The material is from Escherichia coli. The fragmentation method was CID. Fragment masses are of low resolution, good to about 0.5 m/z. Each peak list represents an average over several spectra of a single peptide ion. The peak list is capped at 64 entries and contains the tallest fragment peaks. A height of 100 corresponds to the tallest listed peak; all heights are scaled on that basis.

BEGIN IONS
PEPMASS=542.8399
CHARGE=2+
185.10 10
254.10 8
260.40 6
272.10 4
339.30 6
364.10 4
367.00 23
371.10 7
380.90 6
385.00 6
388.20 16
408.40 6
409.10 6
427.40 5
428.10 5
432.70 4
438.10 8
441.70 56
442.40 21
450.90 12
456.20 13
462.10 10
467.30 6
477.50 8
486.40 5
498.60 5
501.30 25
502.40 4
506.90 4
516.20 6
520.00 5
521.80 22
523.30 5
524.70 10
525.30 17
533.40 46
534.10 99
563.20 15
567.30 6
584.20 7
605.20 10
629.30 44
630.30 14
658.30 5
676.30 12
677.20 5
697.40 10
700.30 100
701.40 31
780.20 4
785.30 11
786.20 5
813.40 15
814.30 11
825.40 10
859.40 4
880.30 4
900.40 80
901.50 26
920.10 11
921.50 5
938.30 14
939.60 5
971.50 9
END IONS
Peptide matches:
1. IASIAQIQLK, 99%
Mods: none; Formula: C49H89N13O14; Matched intensity: 63%; From protein: Chaperone protein ClpB (clpB, P63284); Location: 771-780; Protein's organism: Escherichia coli; Residues the ladder does not order: L9-K10
What each peak is:
185.10 b2+
254.10 b3-H2O+
272.10 b3+
371.10 y3-NH3+
388.20 y3+
438.10 b5-H2O+
441.70 y8-H2O++
450.90 y8++
456.20 b5+
486.40 y9++
501.30 y4+
502.40 y4+ 13C
534.10 p-H2O++
567.30 b6-NH3+
584.20 b6+
629.30 y5+
630.30 y5+ 13C
697.40 b7+
700.30 y6+
701.40 y6+ 13C
813.40 y7+
825.40 b8+
900.40 y8+
901.50 y8+ 13C
921.50 b9-NH3+
971.50 y9+